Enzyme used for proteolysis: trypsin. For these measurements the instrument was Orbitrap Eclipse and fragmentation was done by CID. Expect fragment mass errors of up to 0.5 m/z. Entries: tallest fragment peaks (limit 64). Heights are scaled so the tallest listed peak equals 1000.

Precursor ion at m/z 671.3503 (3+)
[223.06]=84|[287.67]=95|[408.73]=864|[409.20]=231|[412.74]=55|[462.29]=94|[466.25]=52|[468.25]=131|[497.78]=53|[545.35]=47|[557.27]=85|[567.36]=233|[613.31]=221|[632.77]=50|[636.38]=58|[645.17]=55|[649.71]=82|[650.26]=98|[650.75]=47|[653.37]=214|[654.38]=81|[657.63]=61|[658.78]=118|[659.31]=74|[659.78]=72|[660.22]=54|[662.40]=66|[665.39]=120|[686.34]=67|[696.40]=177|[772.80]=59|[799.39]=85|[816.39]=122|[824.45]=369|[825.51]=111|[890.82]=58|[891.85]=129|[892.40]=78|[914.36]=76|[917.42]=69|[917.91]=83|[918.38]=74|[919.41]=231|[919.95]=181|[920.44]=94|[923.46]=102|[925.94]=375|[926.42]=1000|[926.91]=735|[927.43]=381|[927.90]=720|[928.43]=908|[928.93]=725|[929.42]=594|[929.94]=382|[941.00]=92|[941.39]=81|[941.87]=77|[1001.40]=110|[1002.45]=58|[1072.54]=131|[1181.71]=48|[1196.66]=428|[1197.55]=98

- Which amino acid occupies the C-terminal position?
  Arginine, i.e. R.

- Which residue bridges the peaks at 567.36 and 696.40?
  Gap of 129.04 observed, consistent with residue mass 129.04 for glutamate (E).

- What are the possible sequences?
  [TMTpro]-YVEQVASDLEENRR
P(correct): 0.99

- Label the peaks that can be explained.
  [(223.06, "y3^2 +NRR"), (287.67, "y4^2 +E"), (816.39, "y6 +LE"), (408.73, "y6^2"), (466.25, "y7^2 +D"), (545.35, "y9^2 +AS"), (658.78, "y11^2 +QV"), (772.80, "y13^2 +VE"), (468.25, "b1 +[TMTpro]-Y"), (567.36, "b2 +V"), (696.40, "b3 +E"), (824.45, "b4 +Q"), (412.74, "b4^2"), (923.46, "b5 +V"), (462.29, "b5^2"), (497.78, "b6^2 +A"), (1196.66, "b8 +SD"), (919.41, "b13^2"), (557.27, "y4-17"), (686.34, "y5-17"), (799.39, "y6-17"), (1072.54, "y9-17"), (665.39, "precursor-18^3"), (825.51, "b4 iso1"), (1197.55, "b8 iso1")]

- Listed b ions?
  b1, b2, b3, b4, b5, b6, b8 and b13.